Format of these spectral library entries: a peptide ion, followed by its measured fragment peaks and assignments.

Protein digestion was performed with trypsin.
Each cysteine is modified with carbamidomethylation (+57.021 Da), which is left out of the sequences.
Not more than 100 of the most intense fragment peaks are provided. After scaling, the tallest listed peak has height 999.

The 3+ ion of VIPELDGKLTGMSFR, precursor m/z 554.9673
101.071 32
102.055 30 immonium E
110.071 201
120.081 716 immonium F
129.102 763
130.086 91
136.076 355
143.118 43
147.113 167
158.092 73 y1-NH3
159.092 48
169.097 46
171.112 40
175.119 301 y1
185.128 32
185.165 869 a2
186.123 143
193.097 102
197.128 110
199.107 664
199.180 42
201.123 77
213.087 33
213.160 234 b2
215.139 178
227.102 999
228.134 45
233.165 237
235.108 79
242.150 29
243.133 37
244.165 90
251.150 33
260.196 34
283.140 129
294.180 29
301.150 108 int(DGK)
311.169 34
311.662 31
322.188 32 y2
329.182 45
340.187 233 int(IPE)
393.223 120
396.222 43
414.234 154 int(LDGK)
414.266 38
424.254 47
442.267 33
455.213 217 int(PELD)
462.917 49
466.769 42
470.257 49 y8(2+)
476.259 40
478.579 91
484.248 186 y13(3+)
484.583 204 y13(3+)+i
490.260 30
495.214 50
498.768 253 y9(2+)
509.310 31
515.280 45
524.282 223
533.282 204
539.921 31
540.255 47 y4
547.276 48 y10-H2O(2+)
580.823 295
597.277 190 y5
612.822 468 y11(2+)
628.773 35
629.301 37
634.329 403
638.351 46
640.327 41 int(PELDGK)
645.343 87
648.274 32
657.285 43
657.782 46
668.340 150 y12-H2O(2+)
670.291 35
676.359 32
677.342 126 y12(2+)
677.844 159 y12(2+)+i
679.297 224
693.871 205
698.328 434 y6
713.823 152
716.865 46 y13-H2O(2+)
725.869 189 y13(2+)
735.401 34
735.833 36
747.414 233
811.410 318 y7
834.454 250
932.527 225
996.528 132 y9
1047.558 252
1111.557 184 y10
1160.635 96
1224.635 36 y11
P(correct): 0.99

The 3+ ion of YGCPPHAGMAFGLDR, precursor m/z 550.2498
101.071 33
102.055 66
104.053 52 immonium M
110.071 409 immonium H
119.049 65
120.081 176 immonium F
129.102 199
130.086 161
133.043 282 immonium C(cam)
136.075 999 immonium Y
143.118 48 int(GL-CO)
147.044 87
147.113 207
148.075 54
157.133 175
166.061 64
169.097 33
171.113 52 int(GL)
175.119 258 y1
181.108 43 int(HA-CO)
183.076 68
183.149 32
185.128 45
193.097 62 a2
195.112 35 int(PP)
200.102 110
201.123 101 int(LD-CO)
207.123 31 int(PH-CO)
209.103 58 int(HA)
215.059 102
215.139 31
218.059 80 int(GC)
221.092 106 b2
229.118 70 int(LD)
230.077 44
235.119 126 int(PH)
238.118 46
240.134 36
251.150 42
253.093 91
258.144 134
273.119 39 y2-NH3
274.187 285
276.155 82
298.103 46
304.177 50
315.129 180
322.186 57
344.145 51
353.127 39 a3
354.176 138
359.169 55
367.135 58
381.121 69 b3
389.239 88
399.223 34
402.202 39
413.202 31
425.687 57
437.214 35
438.171 87
446.238 50
460.253 123 y4
473.282 33
478.270 38
489.575 50
502.297 32
504.265 75
510.220 33
517.748 95
530.738 45
537.759 202 y10(2+)
539.740 61
542.752 50
573.333 119
586.286 140 y11(2+)
594.298 34
607.319 84 y5
617.351 90
622.294 98
634.812 451 y12(2+)
672.403 196
678.355 95 y6
686.394 71
706.816 35
732.375 85
743.338 35 y14(2+)
785.485 77
799.477 68
809.393 50 y7
850.365 89
866.416 271 y8
900.511 214
930.515 49
937.454 307 y9
1034.485 62
1074.513 108 y10
1078.476 52
1171.565 156 y11
1268.622 54 y12
P(correct): 0.99